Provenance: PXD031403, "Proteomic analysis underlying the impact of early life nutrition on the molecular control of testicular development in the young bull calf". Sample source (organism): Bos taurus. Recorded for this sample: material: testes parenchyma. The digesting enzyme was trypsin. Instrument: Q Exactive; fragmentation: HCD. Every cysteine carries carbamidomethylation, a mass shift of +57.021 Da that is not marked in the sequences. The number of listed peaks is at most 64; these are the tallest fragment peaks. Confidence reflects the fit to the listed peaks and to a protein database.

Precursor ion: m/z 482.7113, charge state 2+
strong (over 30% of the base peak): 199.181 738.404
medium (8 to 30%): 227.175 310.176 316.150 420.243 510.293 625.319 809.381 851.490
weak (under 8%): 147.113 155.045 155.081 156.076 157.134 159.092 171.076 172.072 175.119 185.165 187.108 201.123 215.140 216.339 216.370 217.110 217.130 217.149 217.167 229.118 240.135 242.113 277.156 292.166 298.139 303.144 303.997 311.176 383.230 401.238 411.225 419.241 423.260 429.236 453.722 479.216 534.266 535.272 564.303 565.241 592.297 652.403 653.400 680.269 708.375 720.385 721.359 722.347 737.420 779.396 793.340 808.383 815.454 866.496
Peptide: GNLDDFFH, fair, 75%
Neutral mass: 963.408 Da
Matched peaks: 156.076 -> y1 | 303.144 -> y2 | 565.241 -> y4 | 680.269 -> y5 | 793.340 -> y6 | 172.072 -> b2 | 155.045 -> b2-17